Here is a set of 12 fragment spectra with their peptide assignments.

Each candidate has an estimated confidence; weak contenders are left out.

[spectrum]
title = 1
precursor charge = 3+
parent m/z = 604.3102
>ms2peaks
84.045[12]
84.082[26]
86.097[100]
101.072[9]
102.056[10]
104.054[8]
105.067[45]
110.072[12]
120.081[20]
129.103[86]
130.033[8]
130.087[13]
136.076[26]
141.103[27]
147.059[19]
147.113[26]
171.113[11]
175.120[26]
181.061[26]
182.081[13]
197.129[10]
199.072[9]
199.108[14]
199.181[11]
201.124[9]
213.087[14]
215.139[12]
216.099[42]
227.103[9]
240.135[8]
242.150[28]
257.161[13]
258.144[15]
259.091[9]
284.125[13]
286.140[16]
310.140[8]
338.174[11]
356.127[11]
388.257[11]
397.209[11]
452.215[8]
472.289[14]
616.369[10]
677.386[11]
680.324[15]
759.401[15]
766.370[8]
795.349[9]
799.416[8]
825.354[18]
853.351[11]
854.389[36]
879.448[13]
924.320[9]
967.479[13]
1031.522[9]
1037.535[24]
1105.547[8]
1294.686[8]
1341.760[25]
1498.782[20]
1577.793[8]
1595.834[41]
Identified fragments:
84.045 Q-NH3 immonium
84.082 K-NH3 immonium
86.097 L/I immonium
101.072 Q immonium
129.103 y1-H2O+
130.087 y1-NH3+
147.113 y1+
199.072 b2-NH3+
216.099 b2+
257.161 y2-H2O+
258.144 y2-NH3+
284.125 int PDA
310.140 int PPD
388.257 y3+
452.215 int PPDAA
616.369 y5+
1498.782 y14+
1595.834 y15+
Possible sequences:
- SQPPDAALDDGKLDLQK (90%)
Monoisotopic mass: 1809.9109 Da
Bond coverage: 5 of 16
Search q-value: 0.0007
Protein match: Uncharacterized protein (SMACR_01372, A0A8S8ZR25)
Precursor neutral mass: 1809.909 Da

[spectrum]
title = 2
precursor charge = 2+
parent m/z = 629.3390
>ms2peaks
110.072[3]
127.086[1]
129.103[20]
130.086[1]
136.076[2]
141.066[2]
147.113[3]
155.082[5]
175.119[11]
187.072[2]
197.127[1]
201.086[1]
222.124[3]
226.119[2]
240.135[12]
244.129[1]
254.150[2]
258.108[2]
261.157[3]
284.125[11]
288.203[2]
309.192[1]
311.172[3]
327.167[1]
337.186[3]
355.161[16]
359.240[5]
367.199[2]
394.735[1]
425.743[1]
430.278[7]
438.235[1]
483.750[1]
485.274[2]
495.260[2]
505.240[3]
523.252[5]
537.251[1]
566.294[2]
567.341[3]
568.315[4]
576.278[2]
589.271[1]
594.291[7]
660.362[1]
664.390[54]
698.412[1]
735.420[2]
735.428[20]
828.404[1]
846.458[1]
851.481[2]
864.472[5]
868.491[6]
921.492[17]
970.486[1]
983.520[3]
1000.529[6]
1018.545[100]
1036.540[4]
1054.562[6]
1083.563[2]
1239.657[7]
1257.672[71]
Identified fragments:
110.072 H immonium
127.086 int PG-CO
155.082 int PG
175.119 y1+
187.072 int GE
201.086 int EA
222.124 b2-H2O+
240.135 b2+
258.108 int GEA
284.125 int PGE
288.203 y2+
309.192 a3+
337.186 b3+
355.161 int PGEA
359.240 y3+
430.278 y4+
495.260 a5+
505.240 b5-H2O+
523.252 b5+
566.294 a6+
567.341 y5+
576.278 b6-H2O+
589.271 int PGEAPH
594.291 b6+
664.390 y6+
735.428 y7+
828.404 b8+
846.458 y8-H2O+
864.472 y8+
921.492 y9+
970.486 b10+
1000.529 y10-H2O+
1018.545 y10+
1083.563 b11+
1257.672 p+
Possible sequences:
- [Gln->pyro-Glu]-QKPGEAPHAALR (99%)
Monoisotopic mass: 1256.6626 Da
Bond coverage: 10 of 11
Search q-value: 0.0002
Protein match: Translation initiation factor eIF2B subunit beta (SMACR_05527, A0A8S8ZTR9)
Precursor neutral mass: 1256.663 Da

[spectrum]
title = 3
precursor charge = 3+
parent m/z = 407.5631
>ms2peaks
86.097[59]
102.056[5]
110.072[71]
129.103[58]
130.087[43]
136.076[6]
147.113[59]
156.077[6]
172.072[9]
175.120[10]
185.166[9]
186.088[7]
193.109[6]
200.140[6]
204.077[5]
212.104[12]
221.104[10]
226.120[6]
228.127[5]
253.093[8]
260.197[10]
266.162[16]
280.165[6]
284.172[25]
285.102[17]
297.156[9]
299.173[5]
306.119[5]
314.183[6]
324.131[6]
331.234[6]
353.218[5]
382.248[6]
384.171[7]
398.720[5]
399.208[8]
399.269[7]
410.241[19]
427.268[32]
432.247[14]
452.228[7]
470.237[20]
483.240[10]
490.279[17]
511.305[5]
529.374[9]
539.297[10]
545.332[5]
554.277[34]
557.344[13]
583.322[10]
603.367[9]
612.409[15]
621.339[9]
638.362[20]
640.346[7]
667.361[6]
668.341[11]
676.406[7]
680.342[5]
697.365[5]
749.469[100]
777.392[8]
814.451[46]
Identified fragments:
86.097 L/I immonium
110.072 H immonium
129.103 y1-H2O+
130.087 y1-NH3+
147.113 y1+
186.088 int AN
200.140 b2+
212.104 int PN
253.093 int DH
266.162 y2-H2O+
284.172 y2+
297.156 b3-NH3+
299.173 int ANL
314.183 b3+
324.131 int ADH
399.269 a4+
410.241 b4-NH3+
427.268 b4+
452.228 y4-H2O+
470.237 y4+
583.322 y5+
621.339 b6-NH3+
638.362 b6+
680.342 y6-NH3+
697.365 y6+
777.392 y7-NH3+
Possible sequences:
- KANLPNLADHK (99%)
Monoisotopic mass: 1219.6673 Da
Bond coverage: 8 of 10
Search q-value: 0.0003
Protein match: PRO22 (pro22, A0A8S8ZZ05)
Precursor neutral mass: 1219.667 Da

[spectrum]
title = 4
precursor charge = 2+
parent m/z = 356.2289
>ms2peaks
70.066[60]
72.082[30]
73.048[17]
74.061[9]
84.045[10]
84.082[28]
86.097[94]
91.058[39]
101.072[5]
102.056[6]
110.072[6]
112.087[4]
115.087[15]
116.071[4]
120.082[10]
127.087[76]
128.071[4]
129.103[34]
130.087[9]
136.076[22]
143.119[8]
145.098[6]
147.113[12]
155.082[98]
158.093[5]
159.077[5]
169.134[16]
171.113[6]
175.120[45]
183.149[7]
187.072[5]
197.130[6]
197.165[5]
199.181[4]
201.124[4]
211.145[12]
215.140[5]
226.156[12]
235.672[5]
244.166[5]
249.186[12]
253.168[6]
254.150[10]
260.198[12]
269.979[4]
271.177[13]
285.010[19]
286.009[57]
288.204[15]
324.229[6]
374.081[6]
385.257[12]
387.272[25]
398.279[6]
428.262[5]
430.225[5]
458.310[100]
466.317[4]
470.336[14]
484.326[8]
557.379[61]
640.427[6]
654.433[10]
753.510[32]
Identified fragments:
70.066 P immonium
72.082 V immonium
86.097 L/I immonium
112.087 R-NH3 immonium
127.087 a2+
143.119 int VA-CO
155.082 b2+
158.093 y1-NH3+
169.134 int PV-CO
171.113 int VA
175.120 y1+
197.130 int PV
226.156 a3+
254.150 b3+
271.177 y2-NH3+
288.204 y2+
387.272 y3+
458.310 y4+
557.379 y5+
654.433 y6+
Possible sequences:
- GPVAVIR (99%)
Monoisotopic mass: 710.4439 Da
Bond coverage: 6 of 6
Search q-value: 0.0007
Protein match: GTP cyclohydrolase II (SMACR_07018, A0A8S8ZCW7)
Precursor neutral mass: 710.443 Da

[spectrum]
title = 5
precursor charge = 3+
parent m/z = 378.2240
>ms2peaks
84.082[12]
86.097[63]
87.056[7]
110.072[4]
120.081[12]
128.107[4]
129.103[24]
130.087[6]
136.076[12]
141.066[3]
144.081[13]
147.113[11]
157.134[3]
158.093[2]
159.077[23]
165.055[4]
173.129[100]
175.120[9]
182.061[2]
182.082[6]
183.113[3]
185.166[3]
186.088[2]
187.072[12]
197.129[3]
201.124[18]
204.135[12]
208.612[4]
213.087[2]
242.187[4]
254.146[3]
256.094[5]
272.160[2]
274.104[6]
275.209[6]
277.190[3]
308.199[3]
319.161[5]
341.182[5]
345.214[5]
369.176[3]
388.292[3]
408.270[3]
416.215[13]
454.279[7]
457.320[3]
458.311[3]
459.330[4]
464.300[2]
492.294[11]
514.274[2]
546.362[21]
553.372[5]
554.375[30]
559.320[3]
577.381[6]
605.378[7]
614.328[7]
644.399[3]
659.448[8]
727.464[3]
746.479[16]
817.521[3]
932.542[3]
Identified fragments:
84.082 K-NH3 immonium
86.097 L/I immonium
129.103 y1-H2O+
130.087 y1-NH3+
141.066 int AS-H2O
147.113 y1+
159.077 int AS
173.129 a2+
183.113 b2-H2O+
187.072 int DA
201.124 b2+
242.187 int LK
256.094 int DAS-H2O
272.160 int ASL
274.104 int DAS
275.209 y2+
369.176 b4-H2O+
388.292 y3+
459.330 y4+
546.362 y5+
659.448 y6+
746.479 y7+
817.521 y8+
932.542 y9+
Possible sequences:
- SLDASLSALKK (99%)
Monoisotopic mass: 1131.6499 Da
Bond coverage: 9 of 10
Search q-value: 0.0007
Protein match: CUE domain-containing protein (SMACR_05896, A0A8S8ZTY3)
Precursor neutral mass: 1131.650 Da

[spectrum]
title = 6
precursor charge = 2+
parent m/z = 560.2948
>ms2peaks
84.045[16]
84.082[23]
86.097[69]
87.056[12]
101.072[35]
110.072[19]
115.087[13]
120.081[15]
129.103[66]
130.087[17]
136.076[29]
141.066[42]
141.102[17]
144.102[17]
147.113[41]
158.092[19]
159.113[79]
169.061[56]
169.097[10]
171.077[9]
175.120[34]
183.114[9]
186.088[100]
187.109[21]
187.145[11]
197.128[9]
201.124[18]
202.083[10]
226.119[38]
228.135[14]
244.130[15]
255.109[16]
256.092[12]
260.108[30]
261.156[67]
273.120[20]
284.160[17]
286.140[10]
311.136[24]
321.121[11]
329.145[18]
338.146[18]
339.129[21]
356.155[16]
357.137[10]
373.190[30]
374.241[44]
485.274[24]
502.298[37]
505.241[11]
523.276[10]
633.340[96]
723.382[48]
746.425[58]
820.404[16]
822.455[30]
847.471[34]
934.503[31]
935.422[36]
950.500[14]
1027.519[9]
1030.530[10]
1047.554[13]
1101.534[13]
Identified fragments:
84.045 Q-NH3 immonium
84.082 K-NH3 immonium
86.097 L/I immonium
87.056 N immonium
101.072 Q immonium
129.103 y1-H2O+
130.087 y1-NH3+
147.113 y1+
158.092 a2+
169.061 b2-NH3+
186.088 b2+
202.083 int NS
228.135 int LN
244.130 y2-NH3+
255.109 b3-H2O+
256.092 b3-NH3+
260.108 int MQ
261.156 y2+
273.120 b3+
356.155 b4-H2O+
357.137 b4-NH3+
373.190 int IMQ
374.241 y3+
485.274 y4-NH3+
502.298 y4+
633.340 y5+
746.425 y6+
847.471 y7+
934.503 y8+
1030.530 y9-H2O+
Possible sequences:
- ANSTIMQLNK (99%)
Monoisotopic mass: 1118.5754 Da
Bond coverage: 8 of 9
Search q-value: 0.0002
Protein match: Pyruvate carboxylase (SMACR_05967, A0A8S8ZUM7)
Precursor neutral mass: 1118.575 Da

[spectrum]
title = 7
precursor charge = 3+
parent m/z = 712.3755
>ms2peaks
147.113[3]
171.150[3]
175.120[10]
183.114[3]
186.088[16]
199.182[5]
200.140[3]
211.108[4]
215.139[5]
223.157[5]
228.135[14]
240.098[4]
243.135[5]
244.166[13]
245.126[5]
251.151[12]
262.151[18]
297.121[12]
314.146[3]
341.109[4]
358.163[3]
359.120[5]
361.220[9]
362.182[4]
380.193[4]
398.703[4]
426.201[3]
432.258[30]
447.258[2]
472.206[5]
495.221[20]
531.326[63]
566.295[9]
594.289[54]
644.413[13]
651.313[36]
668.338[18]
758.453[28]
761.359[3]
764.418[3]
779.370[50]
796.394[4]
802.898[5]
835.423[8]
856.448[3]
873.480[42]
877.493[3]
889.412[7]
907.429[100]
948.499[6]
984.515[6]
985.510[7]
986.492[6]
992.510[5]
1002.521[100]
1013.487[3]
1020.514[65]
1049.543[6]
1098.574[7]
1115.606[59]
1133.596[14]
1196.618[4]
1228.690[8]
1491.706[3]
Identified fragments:
175.120 y1+
186.088 int GQ
200.140 int NI-CO
215.139 int LE-CO
223.157 a2+
228.135 int NI
243.135 int LE
245.126 y2-NH3+
251.151 b2+
262.151 y2+
314.146 int GQQ
341.109 int EDN-H2O
358.163 int LED
359.120 int EDN
361.220 y3+
362.182 b3-H2O+
380.193 b3+
432.258 y4+
472.206 int IEDN
495.221 b4+
531.326 y5+
566.295 a5+
594.289 b5+
644.413 y6+
651.313 b6+
758.453 y7+
761.359 b7-H2O+
779.370 b7+
802.898 b14++
856.448 y8-NH3+
873.480 y8+
889.412 b8-H2O+
907.429 b8+
984.515 y9-H2O+
1002.521 y9+
1020.514 b9+
1098.574 y10-NH3+
1115.606 y10+
1133.596 b10+
1228.690 y11+
1491.706 b13+
Possible sequences:
- HLEDVGQQLIEDNIVAVSR (99%)
Monoisotopic mass: 2134.1018 Da
Bond coverage: 17 of 18
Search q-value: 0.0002
Protein match: MPN domain-containing protein (SMACR_01502, A0A8S8ZL55)
Precursor neutral mass: 2134.105 Da

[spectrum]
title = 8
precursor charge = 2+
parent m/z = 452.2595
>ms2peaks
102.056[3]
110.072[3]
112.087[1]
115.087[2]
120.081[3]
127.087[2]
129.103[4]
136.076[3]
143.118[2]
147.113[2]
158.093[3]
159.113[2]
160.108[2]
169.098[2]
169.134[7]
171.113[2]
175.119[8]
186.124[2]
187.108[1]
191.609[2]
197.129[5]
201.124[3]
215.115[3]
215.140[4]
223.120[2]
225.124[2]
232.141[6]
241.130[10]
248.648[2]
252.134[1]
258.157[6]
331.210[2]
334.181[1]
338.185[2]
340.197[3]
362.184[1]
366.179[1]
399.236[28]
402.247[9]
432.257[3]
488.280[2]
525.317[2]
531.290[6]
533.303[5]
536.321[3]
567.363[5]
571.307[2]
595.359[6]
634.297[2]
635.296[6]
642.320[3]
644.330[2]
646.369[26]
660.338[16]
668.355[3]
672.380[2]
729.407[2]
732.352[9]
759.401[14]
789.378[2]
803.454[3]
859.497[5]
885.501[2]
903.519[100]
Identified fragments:
112.087 R-NH3 immonium
120.081 F immonium
158.093 y1-NH3+
175.119 y1+
215.115 y2-NH3+
232.141 y2+
241.130 b2-NH3+
258.157 b2+
338.185 b3-NH3+
362.184 y3-NH3+
525.317 b5+
646.369 y6+
672.380 b6+
729.407 b7+
903.519 p+
Possible sequences:
- TRPAVFGR (98%)
Monoisotopic mass: 902.5086 Da
Bond coverage: 4 of 7
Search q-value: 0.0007
Protein match: CUE domain-containing protein (SMACR_05896, A0A8S8ZTY3)
Precursor neutral mass: 902.504 Da

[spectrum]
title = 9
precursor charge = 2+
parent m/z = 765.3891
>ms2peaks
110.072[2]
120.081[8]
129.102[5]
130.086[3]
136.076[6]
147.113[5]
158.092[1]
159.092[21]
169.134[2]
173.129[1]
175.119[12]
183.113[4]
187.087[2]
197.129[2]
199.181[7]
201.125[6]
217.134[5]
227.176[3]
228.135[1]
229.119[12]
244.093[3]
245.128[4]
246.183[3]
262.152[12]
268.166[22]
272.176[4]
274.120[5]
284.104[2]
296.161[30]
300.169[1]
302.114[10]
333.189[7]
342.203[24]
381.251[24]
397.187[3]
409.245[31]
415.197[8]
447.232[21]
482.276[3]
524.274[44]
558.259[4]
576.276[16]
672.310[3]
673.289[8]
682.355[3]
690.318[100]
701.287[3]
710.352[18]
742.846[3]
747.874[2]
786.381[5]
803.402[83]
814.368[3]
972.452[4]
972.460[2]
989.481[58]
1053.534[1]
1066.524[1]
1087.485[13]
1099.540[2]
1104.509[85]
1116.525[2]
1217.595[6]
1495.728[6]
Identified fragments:
158.092 y1-NH3+
159.092 W immonium
175.119 y1+
199.181 int II-CO
201.125 int ID-CO
227.176 int II
228.135 int IN
229.119 int ID
244.093 int NE
245.128 y2-NH3+
262.152 y2+
272.176 int WI-CO
274.120 int DW-CO
296.161 b3-NH3+
300.169 int WI
302.114 int DW
333.189 y3+
342.203 int IID
409.245 b4-NH3+
415.197 int IDW
447.232 y4+
524.274 b5-NH3+
558.259 y5-H2O+
576.276 y5+
672.310 y6-H2O+
673.289 y6-NH3+
690.318 y6+
710.352 b6-NH3+
786.381 y7-NH3+
803.402 y7+
972.452 y8-NH3+
989.481 y8+
1066.524 b9-NH3+
1087.485 y9-NH3+
1104.509 y9+
1217.595 y10+
Possible sequences:
- QAIIDWINENASR (99%)
Monoisotopic mass: 1528.7634 Da
Bond coverage: 10 of 12
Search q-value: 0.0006
Protein match: Glycosyl transferase family 1 domain-containing protein (SMACR_05699, A0A8S8ZNX9)
Precursor neutral mass: 1528.764 Da

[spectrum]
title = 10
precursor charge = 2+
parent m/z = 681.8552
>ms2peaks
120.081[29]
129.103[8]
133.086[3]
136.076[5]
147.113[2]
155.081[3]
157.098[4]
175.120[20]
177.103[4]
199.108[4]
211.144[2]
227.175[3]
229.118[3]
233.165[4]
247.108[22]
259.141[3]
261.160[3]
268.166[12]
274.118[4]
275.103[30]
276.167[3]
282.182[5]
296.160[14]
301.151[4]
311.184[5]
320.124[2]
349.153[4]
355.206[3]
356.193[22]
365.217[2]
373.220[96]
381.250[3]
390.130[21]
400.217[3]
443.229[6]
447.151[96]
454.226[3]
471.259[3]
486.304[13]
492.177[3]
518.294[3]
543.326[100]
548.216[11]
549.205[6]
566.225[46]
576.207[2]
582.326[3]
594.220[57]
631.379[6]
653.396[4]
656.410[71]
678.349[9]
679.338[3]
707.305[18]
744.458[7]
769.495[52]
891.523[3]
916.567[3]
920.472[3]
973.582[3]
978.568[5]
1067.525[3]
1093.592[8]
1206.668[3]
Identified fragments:
120.081 F immonium
136.076 Y immonium
175.120 y1+
199.108 int PT
211.144 int IP
227.175 int LL
233.165 int FL-CO
247.108 a2+
259.141 y2-NH3+
261.160 int FL
268.166 int GIP
275.103 b2+
276.167 y2+
320.124 int DGF
355.206 y3-H2O+
356.193 y3-NH3+
373.220 y3+
381.250 int LGIP
390.130 b3+
447.151 b4+
486.304 y4+
543.326 y5+
566.225 a5+
576.207 b5-H2O+
594.220 b5+
656.410 y6+
707.305 b6+
769.495 y7+
916.567 y8+
973.582 y9+
Possible sequences:
- [Gln->pyro-Glu]-QYDGFLLGIPTR (99%)
Monoisotopic mass: 1361.6980 Da
Bond coverage: 10 of 11
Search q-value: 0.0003
Protein match: Flavodoxin-like domain-containing protein (SMACR_00501, A0A8S8ZX84)
Precursor neutral mass: 1361.696 Da

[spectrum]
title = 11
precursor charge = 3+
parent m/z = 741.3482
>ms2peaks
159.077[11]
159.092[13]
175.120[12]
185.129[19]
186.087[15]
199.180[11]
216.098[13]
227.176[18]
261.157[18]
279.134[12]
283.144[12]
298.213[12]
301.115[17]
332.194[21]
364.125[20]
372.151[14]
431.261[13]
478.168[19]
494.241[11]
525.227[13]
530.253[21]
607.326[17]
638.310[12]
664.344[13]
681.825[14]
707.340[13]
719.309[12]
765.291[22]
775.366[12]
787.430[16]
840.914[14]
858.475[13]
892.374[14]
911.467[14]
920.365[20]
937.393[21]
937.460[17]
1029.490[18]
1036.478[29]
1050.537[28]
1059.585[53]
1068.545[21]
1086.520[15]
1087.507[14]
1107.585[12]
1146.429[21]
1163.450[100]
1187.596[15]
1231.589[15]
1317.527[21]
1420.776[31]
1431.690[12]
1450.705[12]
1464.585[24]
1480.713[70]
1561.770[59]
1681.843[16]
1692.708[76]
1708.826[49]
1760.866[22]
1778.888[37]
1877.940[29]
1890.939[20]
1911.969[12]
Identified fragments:
261.157 y2+
332.194 y3+
364.125 b3+
431.261 y4+
478.168 b4+
765.291 b7-H2O+
892.374 a8+
920.365 b8+
1059.585 y10+
1146.429 b10-NH3+
1163.450 b10+
1317.527 b12+
1464.585 b13+
1692.708 b15+
Possible sequences:
- [Gln->pyro-Glu]-QDHNGFTHQDPGFLDVVANK (99%)
Monoisotopic mass: 2221.0188 Da
Bond coverage: 10 of 19
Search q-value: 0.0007
Protein match: Phosphoketolase (SMACR_06396, A0A8S8ZI62)
Precursor neutral mass: 2221.023 Da

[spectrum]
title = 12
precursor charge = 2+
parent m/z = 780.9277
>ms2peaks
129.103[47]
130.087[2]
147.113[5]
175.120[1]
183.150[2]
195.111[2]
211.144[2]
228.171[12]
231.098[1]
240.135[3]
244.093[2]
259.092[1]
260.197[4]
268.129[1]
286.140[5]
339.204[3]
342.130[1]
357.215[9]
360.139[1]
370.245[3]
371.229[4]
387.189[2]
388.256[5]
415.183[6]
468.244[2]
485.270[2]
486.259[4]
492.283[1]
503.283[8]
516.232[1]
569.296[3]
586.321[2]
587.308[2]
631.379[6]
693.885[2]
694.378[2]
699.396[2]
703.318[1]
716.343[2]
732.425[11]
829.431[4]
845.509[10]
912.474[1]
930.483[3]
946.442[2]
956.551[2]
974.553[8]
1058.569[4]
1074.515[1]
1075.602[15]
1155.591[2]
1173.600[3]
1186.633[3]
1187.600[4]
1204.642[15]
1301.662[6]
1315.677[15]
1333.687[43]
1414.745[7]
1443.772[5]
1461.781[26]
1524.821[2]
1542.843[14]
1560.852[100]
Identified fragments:
129.103 y1-H2O+
130.087 y1-NH3+
147.113 y1+
211.144 b2-NH3+
228.171 b2+
231.098 int ET
244.093 int DQ
259.092 int EE
260.197 y2+
339.204 b3-H2O+
342.130 int EET-H2O
357.215 b3+
360.139 int EET
370.245 y3-H2O+
371.229 y3-NH3+
387.189 int KEE
388.256 y3+
468.244 b4-H2O+
485.270 y4-H2O+
486.259 b4+
503.283 y4+
569.296 b5-H2O+
587.308 b5+
631.379 y5+
716.343 b6+
732.425 y6+
829.431 b7+
845.509 y7+
912.474 b8-H2O+
930.483 b8+
956.551 y8-H2O+
974.553 y8+
1058.569 b9+
1075.602 y9+
1155.591 b10-H2O+
1173.600 b10+
1186.633 y10-H2O+
1204.642 y10+
1301.662 b11+
1315.677 y11-H2O+
1333.687 y11+
1414.745 b12+
1443.772 y12-H2O+
1461.781 y12+
1560.852 p+
Possible sequences:
- VKEETELTKDQLK (99%)
Monoisotopic mass: 1559.8407 Da
Bond coverage: 12 of 12
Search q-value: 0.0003
Protein match: MPN domain-containing protein (SMACR_01502, A0A8S8ZL55)
Precursor neutral mass: 1559.841 Da

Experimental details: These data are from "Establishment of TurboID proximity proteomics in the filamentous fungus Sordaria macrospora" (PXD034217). Sample: Sordaria macrospora. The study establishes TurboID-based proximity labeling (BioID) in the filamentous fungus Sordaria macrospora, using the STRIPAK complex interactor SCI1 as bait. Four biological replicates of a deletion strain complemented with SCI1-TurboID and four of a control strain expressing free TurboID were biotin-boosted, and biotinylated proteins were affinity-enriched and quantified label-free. Cleaved with trypsin. The experiment used Q Exactive HF as its mass spectrometer. Fragment peaks have been charge-reduced to 1+ wherever their charge could be determined.